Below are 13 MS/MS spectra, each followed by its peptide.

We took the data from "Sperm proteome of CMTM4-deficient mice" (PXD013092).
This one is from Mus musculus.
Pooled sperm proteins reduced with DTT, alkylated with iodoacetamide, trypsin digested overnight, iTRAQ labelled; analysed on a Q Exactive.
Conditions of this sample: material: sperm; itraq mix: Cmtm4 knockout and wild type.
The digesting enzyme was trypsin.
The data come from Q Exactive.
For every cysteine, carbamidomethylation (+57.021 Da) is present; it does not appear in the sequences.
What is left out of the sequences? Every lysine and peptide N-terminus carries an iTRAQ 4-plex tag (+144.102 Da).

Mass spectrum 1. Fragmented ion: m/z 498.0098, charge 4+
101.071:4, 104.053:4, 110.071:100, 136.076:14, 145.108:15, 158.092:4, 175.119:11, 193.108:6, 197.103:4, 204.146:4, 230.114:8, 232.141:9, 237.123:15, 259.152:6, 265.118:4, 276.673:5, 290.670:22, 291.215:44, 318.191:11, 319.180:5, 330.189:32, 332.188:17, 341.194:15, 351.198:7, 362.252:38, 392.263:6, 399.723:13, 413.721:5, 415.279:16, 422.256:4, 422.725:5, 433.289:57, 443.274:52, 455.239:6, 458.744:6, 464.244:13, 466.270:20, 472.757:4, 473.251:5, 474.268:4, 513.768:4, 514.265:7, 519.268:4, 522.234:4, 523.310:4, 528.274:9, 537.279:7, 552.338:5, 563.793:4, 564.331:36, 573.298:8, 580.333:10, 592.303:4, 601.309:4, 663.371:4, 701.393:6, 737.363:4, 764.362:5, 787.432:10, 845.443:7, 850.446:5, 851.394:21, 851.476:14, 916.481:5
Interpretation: NAIHTYTQAGSHMAAK
Conf.: 99%
Precursor mass error: -2.0 ppm; Protein match: Catalase (Cat, P24270); Residues: 507-522; Protein's organism: Mus musculus; Residues whose order the peaks leave open: none
Annotation: 291.215: y1; 362.252: y2; 433.289: y3; 564.331: y4; 701.393: y5; 351.198: y5++; 845.443: y7; 916.481: y8; 458.744: y8++; 573.298: y10++; 259.152: b1; 330.189: b2; 443.274: b3; 580.333: b4; 290.670: b4++; 341.194: b5++; 422.725: b6++; 473.251: b7++; 537.279: b8++; 601.309: b10++; 513.768: y9-H2O++; 514.265: y9-NH3++; 663.371: b5-H2O; 332.188: b5-H2O++; 413.721: b6-H2O++; 464.244: b7-H2O++; 528.274: b8-H2O++; 563.793: b9-H2O++; 592.303: b10-H2O++; 415.279: a3; 552.338: a4; 230.114: int(TQ); 237.123: int(TY-CO); 265.118: int(TY); 101.071: Q immonium; 104.053: M immonium; 110.071: H immonium; 136.076: Y immonium; 145.108: intact tag

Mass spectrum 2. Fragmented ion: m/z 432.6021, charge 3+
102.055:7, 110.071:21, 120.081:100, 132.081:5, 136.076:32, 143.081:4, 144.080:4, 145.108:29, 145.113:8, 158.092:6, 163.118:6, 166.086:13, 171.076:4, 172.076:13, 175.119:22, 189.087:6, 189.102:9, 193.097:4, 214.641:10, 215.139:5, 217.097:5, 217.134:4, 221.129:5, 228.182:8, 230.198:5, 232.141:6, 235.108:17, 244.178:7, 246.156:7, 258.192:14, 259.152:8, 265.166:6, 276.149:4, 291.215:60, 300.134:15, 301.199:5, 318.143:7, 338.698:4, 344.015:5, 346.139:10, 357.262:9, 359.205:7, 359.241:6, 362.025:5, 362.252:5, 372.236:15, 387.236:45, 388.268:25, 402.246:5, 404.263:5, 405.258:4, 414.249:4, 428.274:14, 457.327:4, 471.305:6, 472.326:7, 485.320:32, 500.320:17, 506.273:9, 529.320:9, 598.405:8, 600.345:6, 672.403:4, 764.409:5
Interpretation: VIQIYFPK
Conf.: 99%
Precursor mass error: -3.7 ppm; Protein match: Small ribosomal subunit protein mS22 (Mrps22, Q9CXW2); Residues: 191-198; Protein's organism: Mus musculus; Residues whose order the peaks leave open: Y5-F6
Annotation: 291.215: y1; 388.268: y2; 244.178: b1; 357.262: b2; 485.320: b3; 598.405: b4; 457.327: a3; 120.081: F immonium; 136.076: Y immonium; 145.108: intact tag

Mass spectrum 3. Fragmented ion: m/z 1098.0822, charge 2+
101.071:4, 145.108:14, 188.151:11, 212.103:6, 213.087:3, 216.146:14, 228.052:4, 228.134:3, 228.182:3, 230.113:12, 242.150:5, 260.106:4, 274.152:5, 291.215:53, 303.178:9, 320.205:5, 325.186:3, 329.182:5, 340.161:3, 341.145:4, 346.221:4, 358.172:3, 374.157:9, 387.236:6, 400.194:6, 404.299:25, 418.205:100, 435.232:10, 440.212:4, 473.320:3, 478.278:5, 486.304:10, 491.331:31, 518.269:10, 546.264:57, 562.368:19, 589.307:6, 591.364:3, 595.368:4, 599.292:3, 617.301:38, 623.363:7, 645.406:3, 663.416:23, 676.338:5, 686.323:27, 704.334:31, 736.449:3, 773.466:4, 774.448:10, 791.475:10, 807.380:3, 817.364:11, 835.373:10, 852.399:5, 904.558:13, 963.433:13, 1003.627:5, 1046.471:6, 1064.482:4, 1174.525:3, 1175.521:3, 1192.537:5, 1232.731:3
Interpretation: ASDQASMQTQVLQTASLK
Conf.: 99%
Precursor mass error: -0.4 ppm; Protein match: Actin-like protein 7A (Actl7a, Q9QY84); Residues: 22-39; Protein's organism: Mus musculus; Residues whose order the peaks leave open: none
Annotation: 291.215: y1; 404.299: y2; 491.331: y3; 562.368: y4; 663.416: y5; 791.475: y6; 904.558: y7; 1003.627: y8; 1232.731: y10; 216.146: b1; 303.178: b2; 418.205: b3; 546.264: b4; 617.301: b5; 704.334: b6; 835.373: b7; 963.433: b8; 1064.482: b9; 1192.537: b10; 473.320: y3-H2O; 645.406: y5-H2O; 773.466: y6-H2O; 774.448: y6-NH3; 400.194: b3-H2O; 599.292: b5-H2O; 686.323: b6-H2O; 817.364: b7-H2O; 1046.471: b9-H2O; 1174.525: b10-H2O; 1175.521: b10-NH3; 188.151: a1; 518.269: a4; 589.307: a5; 676.338: a6; 807.380: a7; 212.103: int(QT-H2O); 228.134: int(QV); 230.113: int(QT); 242.150: int(LQ); 260.106: int(MQ); 329.182: int(TQV); 340.161: int(QTQ-H2O); 358.172: int(QTQ); 101.071: Q immonium; 145.108: intact tag

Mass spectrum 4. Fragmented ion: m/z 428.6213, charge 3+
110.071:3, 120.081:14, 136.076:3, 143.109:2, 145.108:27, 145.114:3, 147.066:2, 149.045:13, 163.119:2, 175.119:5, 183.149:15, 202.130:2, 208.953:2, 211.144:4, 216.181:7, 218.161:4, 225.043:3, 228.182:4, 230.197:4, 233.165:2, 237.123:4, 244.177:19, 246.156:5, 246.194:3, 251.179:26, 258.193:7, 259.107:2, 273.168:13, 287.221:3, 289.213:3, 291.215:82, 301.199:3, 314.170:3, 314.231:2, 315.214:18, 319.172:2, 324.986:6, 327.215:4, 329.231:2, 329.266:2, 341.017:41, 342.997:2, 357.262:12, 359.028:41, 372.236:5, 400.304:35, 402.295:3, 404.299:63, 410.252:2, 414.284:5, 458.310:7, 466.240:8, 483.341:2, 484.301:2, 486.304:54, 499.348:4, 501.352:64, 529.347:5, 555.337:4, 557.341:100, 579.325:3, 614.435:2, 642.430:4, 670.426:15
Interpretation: VLEALLPLK
Conf.: 99%
Precursor mass error: -3.7 ppm; Protein match: Fatty acid synthase (Fasn, P19096); Residues: 2376-2384; Protein's organism: Mus musculus; Residues whose order the peaks leave open: none
Annotation: 291.215: y1; 404.299: y2; 501.352: y3; 251.179: y3++; 614.435: y4; 244.177: b1; 357.262: b2; 486.304: b3; 557.341: b4; 670.426: b5; 483.341: y3-H2O; 216.181: a1; 329.266: a2; 458.310: a3; 529.347: a4; 642.430: precursor++; 183.149: int(LP-CO); 211.144: int(LP); 314.170: int(LEA); 145.108: intact tag

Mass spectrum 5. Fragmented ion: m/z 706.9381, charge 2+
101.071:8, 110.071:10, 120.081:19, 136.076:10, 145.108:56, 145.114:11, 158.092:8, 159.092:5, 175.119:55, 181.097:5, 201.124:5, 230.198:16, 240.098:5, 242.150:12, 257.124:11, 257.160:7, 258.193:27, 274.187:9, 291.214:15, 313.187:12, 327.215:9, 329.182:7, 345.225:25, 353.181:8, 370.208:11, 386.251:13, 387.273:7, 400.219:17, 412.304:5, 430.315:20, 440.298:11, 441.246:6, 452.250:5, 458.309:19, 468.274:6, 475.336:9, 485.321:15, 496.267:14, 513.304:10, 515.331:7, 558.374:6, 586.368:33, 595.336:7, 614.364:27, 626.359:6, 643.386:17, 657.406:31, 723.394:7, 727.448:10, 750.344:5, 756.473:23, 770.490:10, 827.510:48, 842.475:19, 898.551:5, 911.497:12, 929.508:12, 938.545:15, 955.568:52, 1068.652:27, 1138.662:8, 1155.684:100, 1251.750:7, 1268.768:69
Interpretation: ISLQAIQQLVR
Conf.: 99%
Precursor mass error: -1.2 ppm; Protein match: Nuclear pore complex protein Nup155 (Nup155, Q99P88); Residues: 776-786; Protein's organism: Mus musculus; Residues whose order the peaks leave open: none
Annotation: 175.119: y1; 274.187: y2; 387.273: y3; 515.331: y4; 643.386: y5; 756.473: y6; 827.510: y7; 955.568: y8; 1068.652: y9; 1155.684: y10; 258.193: b1; 345.225: b2; 458.309: b3; 586.368: b4; 657.406: b5; 770.490: b6; 898.551: b7; 158.092: y1-NH3; 257.160: y2-NH3; 626.359: y5-NH3; 938.545: y8-NH3; 1138.662: y10-NH3; 327.215: b2-H2O; 440.298: b3-H2O; 230.198: a1; 430.315: a3; 558.374: a4; 201.124: int(SL); 242.150: int(LQ); 257.124: int(QQ); 313.187: int(LQA); 329.182: int(SLQ); 370.208: int(IQQ); 400.219: int(SLQA); 441.246: int(QAIQ); 101.071: Q immonium; 145.108: intact tag

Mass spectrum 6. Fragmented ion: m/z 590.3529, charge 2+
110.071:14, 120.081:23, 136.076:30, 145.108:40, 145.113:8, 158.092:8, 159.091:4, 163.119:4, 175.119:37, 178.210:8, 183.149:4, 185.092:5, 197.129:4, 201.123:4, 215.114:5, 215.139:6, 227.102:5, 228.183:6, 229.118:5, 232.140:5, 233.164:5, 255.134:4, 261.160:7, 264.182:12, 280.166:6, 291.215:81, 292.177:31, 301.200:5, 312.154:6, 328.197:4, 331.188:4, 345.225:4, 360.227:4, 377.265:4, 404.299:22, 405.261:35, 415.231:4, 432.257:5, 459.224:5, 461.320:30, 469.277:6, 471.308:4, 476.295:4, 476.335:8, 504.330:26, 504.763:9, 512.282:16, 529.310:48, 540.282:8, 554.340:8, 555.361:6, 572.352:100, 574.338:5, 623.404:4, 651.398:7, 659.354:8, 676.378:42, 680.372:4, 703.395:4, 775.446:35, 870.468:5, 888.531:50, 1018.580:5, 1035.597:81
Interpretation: FLVFPSLGR
Conf.: 99%
Precursor mass error: -1.8 ppm; Protein match: Serine/threonine-protein kinase VRK3 (Vrk3, Q8K3G5); Residues: 235-243; Protein's organism: Mus musculus; Residues whose order the peaks leave open: none
Annotation: 175.119: y1; 232.140: y2; 345.225: y3; 432.257: y4; 529.310: y5; 676.378: y6; 775.446: y7; 888.531: y8; 292.177: b1; 405.261: b2; 504.330: b3; 651.398: b4; 158.092: y1-NH3; 215.114: y2-NH3; 328.197: y3-NH3; 415.231: y4-NH3; 512.282: y5-NH3; 659.354: y6-NH3; 264.182: a1; 377.265: a2; 476.335: a3; 623.404: a4; 185.092: int(PS); 201.123: int(SL); 360.227: int(LVF); 120.081: F immonium; 145.108: intact tag

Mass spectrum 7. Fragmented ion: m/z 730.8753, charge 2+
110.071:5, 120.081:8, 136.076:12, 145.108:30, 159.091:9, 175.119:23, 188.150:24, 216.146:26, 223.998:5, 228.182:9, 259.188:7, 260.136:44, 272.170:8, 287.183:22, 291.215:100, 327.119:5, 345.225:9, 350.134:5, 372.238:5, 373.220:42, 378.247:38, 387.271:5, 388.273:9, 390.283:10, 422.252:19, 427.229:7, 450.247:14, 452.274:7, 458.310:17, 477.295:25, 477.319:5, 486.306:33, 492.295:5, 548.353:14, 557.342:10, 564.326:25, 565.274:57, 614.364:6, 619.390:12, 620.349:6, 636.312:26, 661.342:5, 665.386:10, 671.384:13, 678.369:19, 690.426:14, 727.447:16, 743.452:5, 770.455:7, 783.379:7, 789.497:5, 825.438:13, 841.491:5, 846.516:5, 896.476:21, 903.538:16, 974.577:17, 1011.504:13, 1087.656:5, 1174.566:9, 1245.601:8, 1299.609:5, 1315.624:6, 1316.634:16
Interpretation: AAYDAFNSWK
Conf.: 99%
Precursor mass error: +1.4 ppm; Protein match: Succinate-semialdehyde dehydrogenase, mitochondrial (Aldh5a1, Q8BWF0); Residues: 92-101; Protein's organism: Mus musculus; Residues whose order the peaks leave open: none
Annotation: 291.215: y1; 477.295: y2; 564.326: y3; 678.369: y4; 825.438: y5; 896.476: y6; 1011.504: y7; 1174.566: y8; 1245.601: y9; 216.146: b1; 287.183: b2; 450.247: b3; 565.274: b4; 636.312: b5; 783.379: b6; 661.342: y4-NH3; 188.150: a1; 259.188: a2; 422.252: a3; 350.134: int(AYD); 120.081: F immonium; 136.076: Y immonium; 159.091: W immonium; 145.108: intact tag

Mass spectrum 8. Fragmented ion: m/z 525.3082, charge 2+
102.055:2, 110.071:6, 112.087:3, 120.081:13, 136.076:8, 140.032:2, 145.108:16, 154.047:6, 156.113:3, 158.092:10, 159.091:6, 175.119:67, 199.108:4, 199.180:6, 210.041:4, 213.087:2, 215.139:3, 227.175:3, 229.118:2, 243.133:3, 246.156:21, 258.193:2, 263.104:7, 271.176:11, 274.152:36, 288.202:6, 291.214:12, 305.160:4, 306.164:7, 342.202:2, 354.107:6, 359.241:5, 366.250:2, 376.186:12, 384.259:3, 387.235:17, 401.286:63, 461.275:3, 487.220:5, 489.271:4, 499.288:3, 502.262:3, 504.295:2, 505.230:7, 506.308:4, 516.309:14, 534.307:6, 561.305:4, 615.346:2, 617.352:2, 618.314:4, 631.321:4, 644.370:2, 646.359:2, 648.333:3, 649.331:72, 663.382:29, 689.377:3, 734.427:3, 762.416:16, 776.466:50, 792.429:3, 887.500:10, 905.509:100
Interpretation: EIFDLIR
Conf.: 99%
Precursor mass error: -1.9 ppm; Protein match: Cytosolic iron-sulfur assembly component 2B (Ciao2b, Q9D187); Residues: 45-51; Protein's organism: Mus musculus; Residues whose order the peaks leave open: none
Annotation: 175.119: y1; 288.202: y2; 401.286: y3; 516.309: y4; 663.382: y5; 776.466: y6; 274.152: b1; 387.235: b2; 534.307: b3; 649.331: b4; 762.416: b5; 158.092: y1-NH3; 271.176: y2-NH3; 384.259: y3-NH3; 499.288: y4-NH3; 646.359: y5-NH3; 631.321: b4-H2O; 246.156: a1; 359.241: a2; 506.308: a3; 199.180: int(LI-CO); 227.175: int(LI); 229.118: int(DL); 263.104: int(FD); 342.202: int(DLI); 376.186: int(IFD); 489.271: int(IFDL); 102.055: E immonium; 112.087: R-NH3 immonium; 120.081: F immonium; 145.108: intact tag

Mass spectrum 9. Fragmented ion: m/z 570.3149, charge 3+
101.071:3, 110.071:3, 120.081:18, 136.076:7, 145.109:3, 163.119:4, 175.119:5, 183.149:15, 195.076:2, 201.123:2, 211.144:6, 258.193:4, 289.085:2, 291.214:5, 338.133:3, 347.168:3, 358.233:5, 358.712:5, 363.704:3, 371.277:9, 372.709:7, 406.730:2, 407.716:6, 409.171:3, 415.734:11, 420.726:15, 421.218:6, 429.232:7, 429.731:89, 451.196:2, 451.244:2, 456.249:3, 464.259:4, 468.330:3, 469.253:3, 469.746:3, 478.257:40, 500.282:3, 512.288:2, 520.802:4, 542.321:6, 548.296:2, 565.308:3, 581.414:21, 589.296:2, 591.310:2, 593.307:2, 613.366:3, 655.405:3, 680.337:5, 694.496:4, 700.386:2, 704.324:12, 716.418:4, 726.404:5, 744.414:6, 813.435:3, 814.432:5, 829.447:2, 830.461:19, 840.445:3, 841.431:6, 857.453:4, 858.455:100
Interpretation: HFIIQFVDNLYR
Conf.: 90%
Precursor mass error: +0.6 ppm; Protein match: Tyrosine-protein kinase Fer (Fer, P70451); Residues: 505-516; Protein's organism: Mus musculus; Residues whose order the peaks leave open: H1-F2, Q5-V7, N9-Y11
Annotation: 175.119: y1; 565.308: y4; 680.337: y5; 429.232: b2; 542.321: b3; 655.405: b4; 101.071: Q immonium; 110.071: H immonium; 120.081: F immonium; 136.076: Y immonium; 145.109: intact tag

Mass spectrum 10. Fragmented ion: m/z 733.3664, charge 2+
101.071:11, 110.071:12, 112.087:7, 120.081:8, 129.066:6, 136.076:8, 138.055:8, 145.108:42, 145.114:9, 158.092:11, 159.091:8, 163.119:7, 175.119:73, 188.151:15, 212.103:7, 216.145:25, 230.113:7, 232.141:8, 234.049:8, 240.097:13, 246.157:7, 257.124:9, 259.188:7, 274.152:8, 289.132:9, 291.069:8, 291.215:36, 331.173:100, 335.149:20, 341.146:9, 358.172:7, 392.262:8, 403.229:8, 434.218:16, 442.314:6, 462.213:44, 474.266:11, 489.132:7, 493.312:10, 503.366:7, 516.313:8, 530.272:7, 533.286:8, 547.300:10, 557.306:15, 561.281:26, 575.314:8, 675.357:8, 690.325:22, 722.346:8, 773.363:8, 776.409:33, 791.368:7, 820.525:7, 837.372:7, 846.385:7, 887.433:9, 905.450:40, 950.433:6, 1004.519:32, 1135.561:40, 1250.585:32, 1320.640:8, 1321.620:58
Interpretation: ADMVETQQLMR
Conf.: 99%
Precursor mass error: -0.3 ppm; Protein match: EH domain-containing protein 2 (Ehd2, Q8BH64); Residues: 221-231; Protein's organism: Mus musculus; Residues whose order the peaks leave open: Q8-M10
Annotation: 175.119: y1; 547.300: y4; 675.357: y5; 776.409: y6; 905.450: y7; 1004.519: y8; 1135.561: y9; 1250.585: y10; 216.145: b1; 331.173: b2; 462.213: b3; 561.281: b4; 690.325: b5; 791.368: b6; 158.092: y1-NH3; 289.132: y2-NH3; 530.272: y4-NH3; 887.433: y7-H2O; 773.363: b6-H2O; 188.151: a1; 434.218: a3; 533.286: a4; 212.103: int(TQ-H2O); 230.113: int(TQ); 257.124: int(QQ); 358.172: int(TQQ); 101.071: Q immonium; 112.087: R-NH3 immonium; 145.108: intact tag

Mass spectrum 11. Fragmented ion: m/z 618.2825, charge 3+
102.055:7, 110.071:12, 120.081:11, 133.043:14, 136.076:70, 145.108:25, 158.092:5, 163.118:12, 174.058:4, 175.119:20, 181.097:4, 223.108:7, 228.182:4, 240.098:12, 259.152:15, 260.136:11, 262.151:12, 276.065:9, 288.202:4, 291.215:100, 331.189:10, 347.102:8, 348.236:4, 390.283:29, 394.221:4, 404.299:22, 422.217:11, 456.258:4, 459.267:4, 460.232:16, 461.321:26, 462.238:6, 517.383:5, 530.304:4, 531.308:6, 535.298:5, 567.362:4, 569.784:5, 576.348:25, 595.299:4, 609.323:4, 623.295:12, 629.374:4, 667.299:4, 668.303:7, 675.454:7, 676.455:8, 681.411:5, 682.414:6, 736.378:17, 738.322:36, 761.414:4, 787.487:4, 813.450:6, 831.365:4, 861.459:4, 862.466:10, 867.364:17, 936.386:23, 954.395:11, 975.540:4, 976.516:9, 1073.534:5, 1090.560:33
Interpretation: WEYDESYCDAVK
Conf.: 99%
Precursor mass error: +1.5 ppm; Protein match: Glycosaminoglycan xylosylkinase (Fam20b, Q8VCS3); Residues: 250-261; Protein's organism: Mus musculus; Residues whose order the peaks leave open: none
Annotation: 291.215: y1; 390.283: y2; 461.321: y3; 576.348: y4; 736.378: y5; 331.189: b1; 460.232: b2; 623.295: b3; 738.322: b4; 867.364: b5; 954.395: b6; 936.386: b6-H2O; 595.299: a3; 276.065: int(CD); 347.102: int(CDA); 102.055: E immonium; 133.043: C(cam) immonium; 136.076: Y immonium; 145.108: intact tag

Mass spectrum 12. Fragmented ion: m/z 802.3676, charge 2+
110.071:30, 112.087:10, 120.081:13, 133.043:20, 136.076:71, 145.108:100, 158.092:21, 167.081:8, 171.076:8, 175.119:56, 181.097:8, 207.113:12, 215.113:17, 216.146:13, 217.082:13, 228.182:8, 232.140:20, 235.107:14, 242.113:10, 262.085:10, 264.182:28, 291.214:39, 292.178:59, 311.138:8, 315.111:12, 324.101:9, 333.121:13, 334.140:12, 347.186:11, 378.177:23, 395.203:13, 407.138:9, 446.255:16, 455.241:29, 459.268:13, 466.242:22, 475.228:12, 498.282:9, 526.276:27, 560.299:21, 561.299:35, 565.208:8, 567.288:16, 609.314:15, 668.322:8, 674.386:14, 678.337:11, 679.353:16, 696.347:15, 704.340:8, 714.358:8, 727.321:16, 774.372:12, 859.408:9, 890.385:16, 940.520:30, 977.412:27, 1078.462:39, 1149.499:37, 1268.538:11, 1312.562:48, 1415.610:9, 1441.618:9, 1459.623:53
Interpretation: FYATSYCTAYGR
Conf.: 99%
Precursor mass error: -3.3 ppm; Protein match: Stabilizer of axonemal microtubules 4 (Saxo4, Q148A4); Residues: 27-38; Protein's organism: Mus musculus; Residues whose order the peaks leave open: none
Annotation: 175.119: y1; 232.140: y2; 395.203: y3; 466.242: y4; 567.288: y5; 727.321: y6; 890.385: y7; 977.412: y8; 1078.462: y9; 1149.499: y10; 1312.562: y11; 292.178: b1; 455.241: b2; 526.276: b3; 714.358: b5; 158.092: y1-NH3; 215.113: y2-NH3; 378.177: y3-NH3; 609.314: b4-H2O; 696.347: b5-H2O; 859.408: b6-H2O; 264.182: a1; 498.282: a3; 207.113: int(YA-CO); 235.107: int(YA); 262.085: int(CT); 315.111: int(CTA-H2O); 324.101: int(YC); 333.121: int(CTA); 112.087: R-NH3 immonium; 120.081: F immonium; 133.043: C(cam) immonium; 136.076: Y immonium; 145.108: intact tag

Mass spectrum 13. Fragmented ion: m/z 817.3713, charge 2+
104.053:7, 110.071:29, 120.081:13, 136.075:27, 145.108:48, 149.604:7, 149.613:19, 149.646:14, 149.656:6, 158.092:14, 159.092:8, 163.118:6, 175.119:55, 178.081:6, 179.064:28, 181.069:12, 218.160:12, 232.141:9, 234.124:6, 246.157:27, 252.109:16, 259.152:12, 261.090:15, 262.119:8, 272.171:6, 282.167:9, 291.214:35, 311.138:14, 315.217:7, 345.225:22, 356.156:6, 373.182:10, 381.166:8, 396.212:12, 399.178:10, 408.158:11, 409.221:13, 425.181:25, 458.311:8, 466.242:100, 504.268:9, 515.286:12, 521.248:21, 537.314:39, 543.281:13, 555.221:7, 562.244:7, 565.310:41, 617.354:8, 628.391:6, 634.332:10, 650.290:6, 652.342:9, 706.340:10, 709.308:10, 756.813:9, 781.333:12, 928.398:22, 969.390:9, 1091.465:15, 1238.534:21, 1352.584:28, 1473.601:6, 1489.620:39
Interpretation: HNFYFMEMNTR
Conf.: 99%
Precursor mass error: -1.1 ppm; Protein match: Methylcrotonoyl-CoA carboxylase subunit alpha, mitochondrial (Mccc1, Q99MR8); Residues: 325-335; Protein's organism: Mus musculus; Residues whose order the peaks leave open: M8-T10
Annotation: 175.119: y1; 521.248: y4; 650.290: y5; 781.333: y6; 928.398: y7; 1091.465: y8; 1238.534: y9; 1352.584: y10; 282.167: b1; 396.212: b2; 543.281: b3; 706.340: b4; 158.092: y1-NH3; 373.182: y3-NH3; 515.286: a3; 408.158: int(FME); 425.181: int(NFY); 104.053: M immonium; 110.071: H immonium; 120.081: F immonium; 136.075: Y immonium; 145.108: intact tag